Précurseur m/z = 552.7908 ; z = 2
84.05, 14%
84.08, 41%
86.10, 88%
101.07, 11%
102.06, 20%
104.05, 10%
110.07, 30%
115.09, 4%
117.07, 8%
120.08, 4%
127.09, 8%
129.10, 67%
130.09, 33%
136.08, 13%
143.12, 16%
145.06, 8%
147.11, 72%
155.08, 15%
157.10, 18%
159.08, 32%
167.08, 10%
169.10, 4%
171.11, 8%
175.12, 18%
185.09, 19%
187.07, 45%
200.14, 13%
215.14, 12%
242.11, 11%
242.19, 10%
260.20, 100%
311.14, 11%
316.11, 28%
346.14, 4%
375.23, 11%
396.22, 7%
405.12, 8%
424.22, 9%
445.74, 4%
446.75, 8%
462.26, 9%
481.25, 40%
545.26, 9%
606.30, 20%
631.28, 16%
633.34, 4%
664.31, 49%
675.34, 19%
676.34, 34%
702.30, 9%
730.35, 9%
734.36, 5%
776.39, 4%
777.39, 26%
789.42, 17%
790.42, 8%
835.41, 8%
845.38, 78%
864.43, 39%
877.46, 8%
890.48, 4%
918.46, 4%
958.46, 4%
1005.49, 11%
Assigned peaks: [(147.11, "y_1"), (260.20, "y_2"), (375.23, "y_3"), (890.48, "y_7"), (445.74, "y_7²⁺"), (1005.49, "y_8"), (346.14, "b_3"), (730.35, "b_6"), (845.38, "b_7"), (958.46, "b_8"), (129.10, "y_1-H2O"), (130.09, "y_1-NH3"), (242.19, "y_2-H2O"), (84.08, "K-NH3 immonium"), (86.10, "L/I immonium"), (104.05, "M immonium")]
Putative peptide: VDMIRDDIK [near certain]
Elemental formula: C46H81N13O16S
Explained intensity: 42%
Cleavages seen: 6 of 8
Observed mass: 1103.567 Da

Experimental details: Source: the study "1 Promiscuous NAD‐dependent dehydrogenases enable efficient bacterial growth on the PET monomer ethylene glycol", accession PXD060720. Organism: Paracoccus denitrificans SD1. The study asks which enzymes let Paracoccus denitrificans grow on the PET monomer ethylene glycol. Label-free whole-cell proteomics compared cells grown on ethylene glycol with cells grown on glyoxylate, and also profiled laboratory-evolved strains grown on ethylene glycol. Sample details: material: cells. Digestion: trypsin. MS/MS on Orbitrap Exploris 480, fragmentation by HCD.